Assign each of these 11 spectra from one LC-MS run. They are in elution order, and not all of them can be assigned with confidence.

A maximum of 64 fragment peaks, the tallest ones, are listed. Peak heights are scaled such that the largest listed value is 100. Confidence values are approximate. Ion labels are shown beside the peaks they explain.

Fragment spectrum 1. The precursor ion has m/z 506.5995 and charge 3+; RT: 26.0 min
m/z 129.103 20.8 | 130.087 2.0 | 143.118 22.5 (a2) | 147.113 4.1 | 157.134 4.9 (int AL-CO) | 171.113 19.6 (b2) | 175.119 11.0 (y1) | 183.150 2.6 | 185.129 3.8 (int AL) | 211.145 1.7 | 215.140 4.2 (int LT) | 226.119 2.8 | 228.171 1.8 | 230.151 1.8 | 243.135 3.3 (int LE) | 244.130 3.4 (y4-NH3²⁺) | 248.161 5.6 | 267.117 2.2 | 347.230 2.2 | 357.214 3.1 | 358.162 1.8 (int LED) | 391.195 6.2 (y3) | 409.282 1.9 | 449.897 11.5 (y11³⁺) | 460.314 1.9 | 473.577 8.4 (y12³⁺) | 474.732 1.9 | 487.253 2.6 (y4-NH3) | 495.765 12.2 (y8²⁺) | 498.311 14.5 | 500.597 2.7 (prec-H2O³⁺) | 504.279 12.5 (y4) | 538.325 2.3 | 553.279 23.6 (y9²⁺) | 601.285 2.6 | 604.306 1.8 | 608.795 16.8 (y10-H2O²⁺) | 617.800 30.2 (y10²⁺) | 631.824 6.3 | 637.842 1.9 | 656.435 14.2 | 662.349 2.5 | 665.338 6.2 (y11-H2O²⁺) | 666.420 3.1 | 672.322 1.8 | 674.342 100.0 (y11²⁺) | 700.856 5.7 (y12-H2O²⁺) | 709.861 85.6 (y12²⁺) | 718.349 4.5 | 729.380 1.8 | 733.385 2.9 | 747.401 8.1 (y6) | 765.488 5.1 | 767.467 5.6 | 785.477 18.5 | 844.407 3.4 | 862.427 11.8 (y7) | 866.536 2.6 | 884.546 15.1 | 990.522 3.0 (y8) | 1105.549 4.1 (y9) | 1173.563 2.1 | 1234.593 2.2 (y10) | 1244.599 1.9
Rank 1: VALEDKDKDLTDR
Reliability: secure, 99%
Another precursor seems to contribute: KVEPVLVTK [z=2] - y1 = 147.113, b2 = 228.171, y2 = 248.161, y3 = 347.230, b3 = 357.214, y4 = 460.314, y6 = 656.435, b6 = 666.420, b7 = 765.488, y7 = 785.477, b8 = 866.536, y8 = 884.546

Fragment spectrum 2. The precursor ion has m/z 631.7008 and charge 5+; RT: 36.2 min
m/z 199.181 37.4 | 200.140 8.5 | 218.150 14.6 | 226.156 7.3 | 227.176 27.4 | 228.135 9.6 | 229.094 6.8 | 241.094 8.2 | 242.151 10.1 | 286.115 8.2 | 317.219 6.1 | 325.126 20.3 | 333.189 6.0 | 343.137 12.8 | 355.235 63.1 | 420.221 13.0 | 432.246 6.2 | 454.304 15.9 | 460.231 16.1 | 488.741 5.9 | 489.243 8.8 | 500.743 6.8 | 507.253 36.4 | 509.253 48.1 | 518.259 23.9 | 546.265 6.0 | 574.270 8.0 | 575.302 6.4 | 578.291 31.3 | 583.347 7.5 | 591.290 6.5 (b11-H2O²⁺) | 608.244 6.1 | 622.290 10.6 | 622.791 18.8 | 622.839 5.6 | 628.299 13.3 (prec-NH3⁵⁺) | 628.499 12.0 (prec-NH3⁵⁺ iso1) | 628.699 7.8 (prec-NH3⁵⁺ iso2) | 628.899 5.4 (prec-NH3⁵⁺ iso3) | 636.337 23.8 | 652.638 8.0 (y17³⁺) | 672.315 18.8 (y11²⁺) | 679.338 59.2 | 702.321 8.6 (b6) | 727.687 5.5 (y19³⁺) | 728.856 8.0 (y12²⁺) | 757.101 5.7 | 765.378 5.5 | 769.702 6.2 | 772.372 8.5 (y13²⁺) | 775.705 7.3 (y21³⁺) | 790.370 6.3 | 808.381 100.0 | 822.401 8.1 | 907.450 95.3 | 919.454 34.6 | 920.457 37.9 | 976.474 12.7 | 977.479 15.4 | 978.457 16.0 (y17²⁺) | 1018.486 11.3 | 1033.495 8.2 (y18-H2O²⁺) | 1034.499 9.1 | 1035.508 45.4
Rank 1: [Gln->pyro-Glu]-QPLHDQQGSPKPGEESLSDRESQHKDEL
Reliability: probable, 90%
Another precursor seems to contribute: LLQVETASSSAR [z=2] - b2 = 227.176, y3 = 333.189, b3 = 355.235, y4 = 420.221, b4 = 454.304, y5 = 507.253, y6 = 578.291, b5 = 583.347, y7 = 679.338, y8 = 808.381, y9 = 907.450, y10 = 1035.508

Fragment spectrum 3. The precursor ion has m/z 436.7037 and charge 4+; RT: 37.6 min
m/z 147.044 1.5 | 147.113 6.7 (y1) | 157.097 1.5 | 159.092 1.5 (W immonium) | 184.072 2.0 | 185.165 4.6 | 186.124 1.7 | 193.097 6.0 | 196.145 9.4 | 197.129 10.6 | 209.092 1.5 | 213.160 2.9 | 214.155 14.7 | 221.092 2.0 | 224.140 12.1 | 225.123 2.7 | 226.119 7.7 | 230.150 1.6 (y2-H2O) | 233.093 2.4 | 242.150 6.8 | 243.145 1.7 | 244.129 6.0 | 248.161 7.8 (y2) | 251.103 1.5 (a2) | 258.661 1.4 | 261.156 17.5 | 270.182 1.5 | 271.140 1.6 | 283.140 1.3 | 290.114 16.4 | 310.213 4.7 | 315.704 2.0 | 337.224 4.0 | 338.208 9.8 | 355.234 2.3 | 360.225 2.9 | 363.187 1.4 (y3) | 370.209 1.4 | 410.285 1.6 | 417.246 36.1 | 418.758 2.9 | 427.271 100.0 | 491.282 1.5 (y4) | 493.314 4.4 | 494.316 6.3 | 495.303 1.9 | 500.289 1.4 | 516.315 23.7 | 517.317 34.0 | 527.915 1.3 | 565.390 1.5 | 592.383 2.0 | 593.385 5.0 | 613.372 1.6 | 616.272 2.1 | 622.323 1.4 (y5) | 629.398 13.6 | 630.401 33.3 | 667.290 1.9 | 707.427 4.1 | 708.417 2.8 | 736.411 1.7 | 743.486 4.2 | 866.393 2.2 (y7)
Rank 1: YDGKWEVDEMKDTK
Reliability: probable, 90%
Another precursor seems to contribute: QLIVGVNK [z=2] - b2 = 242.150, y2 = 261.156, b3 = 355.234, y3 = 360.225, y4 = 417.246, y5 = 516.315, y6 = 629.398

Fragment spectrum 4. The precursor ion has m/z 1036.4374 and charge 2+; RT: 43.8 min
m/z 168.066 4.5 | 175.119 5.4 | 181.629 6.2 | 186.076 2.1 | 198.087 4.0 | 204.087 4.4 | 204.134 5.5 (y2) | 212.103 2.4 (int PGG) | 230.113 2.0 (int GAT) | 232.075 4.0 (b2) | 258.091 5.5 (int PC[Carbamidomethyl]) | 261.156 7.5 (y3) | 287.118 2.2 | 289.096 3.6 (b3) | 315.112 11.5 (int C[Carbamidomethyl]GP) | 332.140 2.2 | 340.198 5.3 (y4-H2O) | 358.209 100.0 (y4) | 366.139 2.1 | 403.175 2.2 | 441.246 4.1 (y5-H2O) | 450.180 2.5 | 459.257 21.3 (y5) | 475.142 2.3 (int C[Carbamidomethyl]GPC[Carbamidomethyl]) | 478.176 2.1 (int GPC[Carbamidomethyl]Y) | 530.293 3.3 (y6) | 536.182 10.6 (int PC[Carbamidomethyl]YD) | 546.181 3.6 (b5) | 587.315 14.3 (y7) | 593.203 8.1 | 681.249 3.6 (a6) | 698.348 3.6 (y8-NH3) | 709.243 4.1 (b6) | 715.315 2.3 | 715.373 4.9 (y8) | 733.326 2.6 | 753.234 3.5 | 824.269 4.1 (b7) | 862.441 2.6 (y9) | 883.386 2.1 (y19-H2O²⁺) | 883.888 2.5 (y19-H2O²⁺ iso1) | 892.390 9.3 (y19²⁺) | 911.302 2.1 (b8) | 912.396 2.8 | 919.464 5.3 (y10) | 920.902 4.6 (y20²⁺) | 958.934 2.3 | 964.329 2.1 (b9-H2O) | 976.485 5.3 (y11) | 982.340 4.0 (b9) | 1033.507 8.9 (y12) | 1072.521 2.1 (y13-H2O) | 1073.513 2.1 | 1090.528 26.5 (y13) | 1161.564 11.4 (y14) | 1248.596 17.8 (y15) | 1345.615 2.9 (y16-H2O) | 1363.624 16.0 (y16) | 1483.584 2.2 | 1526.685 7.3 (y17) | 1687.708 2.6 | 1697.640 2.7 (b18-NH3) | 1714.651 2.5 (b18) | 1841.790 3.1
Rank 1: AC[Carbamidomethyl]GPC[Carbamidomethyl]YDSAGGGGFQGATPGGK
Reliability: secure, 99%

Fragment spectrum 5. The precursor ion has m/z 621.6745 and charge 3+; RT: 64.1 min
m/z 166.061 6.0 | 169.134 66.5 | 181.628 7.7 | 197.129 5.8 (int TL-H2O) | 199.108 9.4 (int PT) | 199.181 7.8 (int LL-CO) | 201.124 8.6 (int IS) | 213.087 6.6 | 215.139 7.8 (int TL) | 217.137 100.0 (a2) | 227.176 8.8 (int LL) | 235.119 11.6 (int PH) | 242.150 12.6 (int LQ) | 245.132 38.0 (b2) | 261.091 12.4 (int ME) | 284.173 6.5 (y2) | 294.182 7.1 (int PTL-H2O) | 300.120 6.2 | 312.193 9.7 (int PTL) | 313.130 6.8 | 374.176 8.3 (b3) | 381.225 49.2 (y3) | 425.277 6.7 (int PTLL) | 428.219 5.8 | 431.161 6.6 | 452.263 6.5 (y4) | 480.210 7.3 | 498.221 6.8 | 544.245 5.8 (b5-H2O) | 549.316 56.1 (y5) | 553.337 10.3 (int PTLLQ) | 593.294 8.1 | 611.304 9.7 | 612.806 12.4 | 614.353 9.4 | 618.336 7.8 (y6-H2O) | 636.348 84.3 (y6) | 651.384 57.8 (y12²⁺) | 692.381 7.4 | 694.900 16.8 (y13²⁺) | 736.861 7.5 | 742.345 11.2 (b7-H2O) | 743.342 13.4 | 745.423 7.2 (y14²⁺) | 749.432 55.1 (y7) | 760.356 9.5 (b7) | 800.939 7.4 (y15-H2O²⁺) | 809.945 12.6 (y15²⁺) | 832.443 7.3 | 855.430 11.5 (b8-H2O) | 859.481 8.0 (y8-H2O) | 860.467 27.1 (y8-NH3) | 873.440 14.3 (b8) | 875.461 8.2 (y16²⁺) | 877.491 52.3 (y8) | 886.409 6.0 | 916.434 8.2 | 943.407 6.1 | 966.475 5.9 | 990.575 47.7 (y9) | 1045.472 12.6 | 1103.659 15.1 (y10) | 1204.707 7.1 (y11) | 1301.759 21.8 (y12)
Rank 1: IMETSPTLLQISPAPHK
Reliability: secure, 99%

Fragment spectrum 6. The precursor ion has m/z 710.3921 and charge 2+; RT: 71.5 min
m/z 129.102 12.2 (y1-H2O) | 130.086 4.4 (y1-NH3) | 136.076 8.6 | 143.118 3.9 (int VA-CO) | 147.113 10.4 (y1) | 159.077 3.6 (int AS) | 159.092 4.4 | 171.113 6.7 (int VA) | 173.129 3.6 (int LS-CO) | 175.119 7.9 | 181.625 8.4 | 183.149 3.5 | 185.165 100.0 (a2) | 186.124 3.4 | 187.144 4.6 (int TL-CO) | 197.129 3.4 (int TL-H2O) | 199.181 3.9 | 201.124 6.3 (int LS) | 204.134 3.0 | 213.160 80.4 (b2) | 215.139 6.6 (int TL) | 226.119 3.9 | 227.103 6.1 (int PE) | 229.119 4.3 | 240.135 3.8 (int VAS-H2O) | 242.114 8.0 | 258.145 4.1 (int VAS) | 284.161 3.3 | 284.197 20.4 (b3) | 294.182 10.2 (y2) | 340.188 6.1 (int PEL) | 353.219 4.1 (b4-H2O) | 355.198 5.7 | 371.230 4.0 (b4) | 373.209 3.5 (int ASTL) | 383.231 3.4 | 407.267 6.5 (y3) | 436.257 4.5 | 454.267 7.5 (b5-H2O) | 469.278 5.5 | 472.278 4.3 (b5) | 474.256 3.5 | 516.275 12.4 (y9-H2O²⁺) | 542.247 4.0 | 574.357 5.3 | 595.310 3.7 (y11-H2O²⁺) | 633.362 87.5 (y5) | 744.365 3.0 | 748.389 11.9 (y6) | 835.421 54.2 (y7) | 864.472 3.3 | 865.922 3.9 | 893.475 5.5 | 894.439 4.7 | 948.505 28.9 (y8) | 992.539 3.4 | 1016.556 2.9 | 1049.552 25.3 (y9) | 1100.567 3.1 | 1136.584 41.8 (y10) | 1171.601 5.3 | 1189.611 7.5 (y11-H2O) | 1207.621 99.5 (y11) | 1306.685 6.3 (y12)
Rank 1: IVASTLSDPELFK
Reliability: secure, 99%

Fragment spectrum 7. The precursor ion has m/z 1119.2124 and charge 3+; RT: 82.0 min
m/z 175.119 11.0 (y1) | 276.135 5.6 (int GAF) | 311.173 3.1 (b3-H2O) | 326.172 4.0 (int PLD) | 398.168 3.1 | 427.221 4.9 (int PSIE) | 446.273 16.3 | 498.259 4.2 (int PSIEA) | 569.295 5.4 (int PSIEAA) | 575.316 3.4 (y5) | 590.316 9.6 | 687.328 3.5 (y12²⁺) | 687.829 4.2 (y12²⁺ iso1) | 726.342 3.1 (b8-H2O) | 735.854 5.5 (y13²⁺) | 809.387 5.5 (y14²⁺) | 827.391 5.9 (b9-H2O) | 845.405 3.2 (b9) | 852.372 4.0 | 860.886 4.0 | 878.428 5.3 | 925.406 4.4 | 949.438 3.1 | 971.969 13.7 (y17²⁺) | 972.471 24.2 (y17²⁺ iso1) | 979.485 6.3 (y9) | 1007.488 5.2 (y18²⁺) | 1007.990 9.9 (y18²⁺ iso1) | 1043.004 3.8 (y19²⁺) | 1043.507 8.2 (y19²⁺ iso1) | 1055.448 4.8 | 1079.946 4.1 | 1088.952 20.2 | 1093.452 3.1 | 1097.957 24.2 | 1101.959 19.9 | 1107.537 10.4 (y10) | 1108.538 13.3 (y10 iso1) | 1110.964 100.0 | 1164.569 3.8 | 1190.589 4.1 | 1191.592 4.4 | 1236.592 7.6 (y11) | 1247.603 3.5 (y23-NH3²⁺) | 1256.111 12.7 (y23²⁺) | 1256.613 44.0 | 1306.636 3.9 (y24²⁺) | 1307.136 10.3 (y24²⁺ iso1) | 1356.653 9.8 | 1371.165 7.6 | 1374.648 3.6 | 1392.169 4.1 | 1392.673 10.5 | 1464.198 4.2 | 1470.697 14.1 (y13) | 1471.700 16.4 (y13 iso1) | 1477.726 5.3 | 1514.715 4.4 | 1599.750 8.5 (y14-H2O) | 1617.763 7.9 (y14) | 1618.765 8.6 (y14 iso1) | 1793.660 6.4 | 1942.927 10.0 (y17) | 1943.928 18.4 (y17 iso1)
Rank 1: LSQTGEGATPSIEAAPLDFPHEQGAFEATVER
Reliability: probable, 90%

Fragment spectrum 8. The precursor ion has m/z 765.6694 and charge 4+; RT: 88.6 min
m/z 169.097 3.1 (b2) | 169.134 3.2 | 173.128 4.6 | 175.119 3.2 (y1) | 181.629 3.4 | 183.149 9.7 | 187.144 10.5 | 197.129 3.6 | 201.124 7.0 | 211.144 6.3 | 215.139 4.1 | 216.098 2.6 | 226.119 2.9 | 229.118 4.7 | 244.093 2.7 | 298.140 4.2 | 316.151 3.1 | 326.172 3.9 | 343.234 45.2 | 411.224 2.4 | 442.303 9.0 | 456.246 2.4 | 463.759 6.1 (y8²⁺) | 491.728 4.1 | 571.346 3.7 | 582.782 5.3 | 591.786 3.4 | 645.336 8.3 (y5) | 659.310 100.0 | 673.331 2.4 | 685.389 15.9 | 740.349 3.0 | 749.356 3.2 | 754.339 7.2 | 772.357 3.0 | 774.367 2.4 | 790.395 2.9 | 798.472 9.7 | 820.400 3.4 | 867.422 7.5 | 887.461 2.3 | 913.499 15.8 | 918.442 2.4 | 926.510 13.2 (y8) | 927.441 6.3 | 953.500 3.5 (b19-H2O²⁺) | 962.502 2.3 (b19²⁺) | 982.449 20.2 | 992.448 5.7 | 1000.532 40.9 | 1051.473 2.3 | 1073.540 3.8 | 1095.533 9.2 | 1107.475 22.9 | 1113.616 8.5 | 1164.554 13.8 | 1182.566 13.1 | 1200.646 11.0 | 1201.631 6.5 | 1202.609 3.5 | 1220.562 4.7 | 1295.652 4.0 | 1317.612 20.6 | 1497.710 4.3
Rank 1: APLQSLTSSKPSPQLSAETPIPALPEFPR
Reliability: uncertain, 60%

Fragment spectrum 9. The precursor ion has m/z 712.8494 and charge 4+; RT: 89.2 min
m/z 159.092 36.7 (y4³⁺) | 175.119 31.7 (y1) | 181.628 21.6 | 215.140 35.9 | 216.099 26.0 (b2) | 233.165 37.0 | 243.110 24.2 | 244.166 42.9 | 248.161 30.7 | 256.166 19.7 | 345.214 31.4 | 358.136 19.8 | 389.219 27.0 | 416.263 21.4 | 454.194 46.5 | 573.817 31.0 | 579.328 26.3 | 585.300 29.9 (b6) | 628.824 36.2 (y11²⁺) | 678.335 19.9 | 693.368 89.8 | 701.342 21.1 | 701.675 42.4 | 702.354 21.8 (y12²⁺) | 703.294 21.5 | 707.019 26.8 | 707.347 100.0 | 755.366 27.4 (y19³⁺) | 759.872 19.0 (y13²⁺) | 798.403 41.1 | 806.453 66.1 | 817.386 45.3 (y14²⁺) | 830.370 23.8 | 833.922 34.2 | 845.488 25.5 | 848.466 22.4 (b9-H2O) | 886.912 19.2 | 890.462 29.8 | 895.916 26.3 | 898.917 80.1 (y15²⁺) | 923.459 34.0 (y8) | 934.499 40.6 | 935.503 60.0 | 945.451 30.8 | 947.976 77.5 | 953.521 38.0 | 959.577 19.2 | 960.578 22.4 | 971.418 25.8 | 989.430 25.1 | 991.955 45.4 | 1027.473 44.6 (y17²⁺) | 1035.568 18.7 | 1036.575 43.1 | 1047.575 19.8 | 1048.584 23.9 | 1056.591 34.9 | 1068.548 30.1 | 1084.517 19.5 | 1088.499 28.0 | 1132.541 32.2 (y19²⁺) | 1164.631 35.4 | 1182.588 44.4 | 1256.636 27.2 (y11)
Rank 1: NTVGNVPLAWYDDFPHVGYDLDGKR
Reliability: secure, 99%

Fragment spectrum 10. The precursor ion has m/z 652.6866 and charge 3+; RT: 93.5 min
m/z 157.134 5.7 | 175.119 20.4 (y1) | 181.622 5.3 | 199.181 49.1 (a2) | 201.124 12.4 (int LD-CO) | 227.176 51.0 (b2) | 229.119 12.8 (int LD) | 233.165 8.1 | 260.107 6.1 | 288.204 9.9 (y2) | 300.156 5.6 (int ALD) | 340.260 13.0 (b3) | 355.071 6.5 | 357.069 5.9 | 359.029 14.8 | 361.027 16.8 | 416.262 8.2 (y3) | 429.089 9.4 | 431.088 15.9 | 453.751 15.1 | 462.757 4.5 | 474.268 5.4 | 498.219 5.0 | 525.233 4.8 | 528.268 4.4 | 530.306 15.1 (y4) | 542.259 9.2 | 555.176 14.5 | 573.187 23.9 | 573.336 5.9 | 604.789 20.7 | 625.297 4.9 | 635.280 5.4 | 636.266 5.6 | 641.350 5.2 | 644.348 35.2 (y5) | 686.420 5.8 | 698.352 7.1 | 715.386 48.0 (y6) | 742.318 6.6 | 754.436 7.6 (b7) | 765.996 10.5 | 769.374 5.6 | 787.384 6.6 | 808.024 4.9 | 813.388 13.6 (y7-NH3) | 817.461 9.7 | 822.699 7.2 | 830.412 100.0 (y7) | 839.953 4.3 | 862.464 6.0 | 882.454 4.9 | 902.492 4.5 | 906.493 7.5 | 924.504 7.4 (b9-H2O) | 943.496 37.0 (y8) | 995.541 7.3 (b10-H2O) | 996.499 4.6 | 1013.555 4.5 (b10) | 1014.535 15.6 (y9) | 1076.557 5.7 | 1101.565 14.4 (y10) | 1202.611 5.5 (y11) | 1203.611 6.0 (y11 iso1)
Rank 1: LLILDDATSALDANNQLR
Reliability: secure, 99%

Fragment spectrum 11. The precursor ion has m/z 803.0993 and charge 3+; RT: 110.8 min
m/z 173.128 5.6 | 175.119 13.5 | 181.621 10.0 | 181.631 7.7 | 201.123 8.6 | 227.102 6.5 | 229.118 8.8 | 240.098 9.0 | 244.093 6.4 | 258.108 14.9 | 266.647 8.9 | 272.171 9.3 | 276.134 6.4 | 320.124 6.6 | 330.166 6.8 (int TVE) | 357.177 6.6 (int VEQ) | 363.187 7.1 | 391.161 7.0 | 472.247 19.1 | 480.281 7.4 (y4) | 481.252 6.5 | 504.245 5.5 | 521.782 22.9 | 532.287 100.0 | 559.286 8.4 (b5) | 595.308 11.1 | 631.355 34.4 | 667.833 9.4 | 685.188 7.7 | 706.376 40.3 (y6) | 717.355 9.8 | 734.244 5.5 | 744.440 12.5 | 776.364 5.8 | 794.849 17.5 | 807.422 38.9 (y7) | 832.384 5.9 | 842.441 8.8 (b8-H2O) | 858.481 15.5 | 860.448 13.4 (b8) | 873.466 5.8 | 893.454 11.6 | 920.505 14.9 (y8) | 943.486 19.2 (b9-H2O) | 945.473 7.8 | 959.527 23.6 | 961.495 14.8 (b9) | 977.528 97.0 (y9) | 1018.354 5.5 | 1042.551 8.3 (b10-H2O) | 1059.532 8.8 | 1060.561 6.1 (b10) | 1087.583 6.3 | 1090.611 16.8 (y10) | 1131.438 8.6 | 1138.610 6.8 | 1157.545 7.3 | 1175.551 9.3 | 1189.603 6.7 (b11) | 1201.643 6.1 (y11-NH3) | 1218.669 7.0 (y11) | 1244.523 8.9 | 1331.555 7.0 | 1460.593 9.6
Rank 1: SPLNFSTITVEQLGITPESFVK
Reliability: secure, 98%
Another precursor seems to contribute: FDGALNVDLTEFQTNLVPYPR [z=3] - y1 = 175.119, y2 = 272.171, b3 = 320.124, b4 = 391.161, b5 = 504.245, y4 = 532.287, y5 = 631.355, b7 = 717.355, y6 = 744.440, b8 = 832.384, y7 = 858.481, y8 = 959.527, y9 = 1087.583, b11 = 1175.551

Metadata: Sample species: Cricetulus griseus. Recorded for this sample: strain: CHO-K1GS (non-antibody producing); material: cell pellet; medium: CD FortiCHO with 4 mM L-glutamine; treatment: cycloheximide before harvest; dose: 100 µg/ml for 5 min; time: 96 h (exponential phase). The proteins were cleaved with trypsin. Spectra from Orbitrap Eclipse, fragmentation method HCD.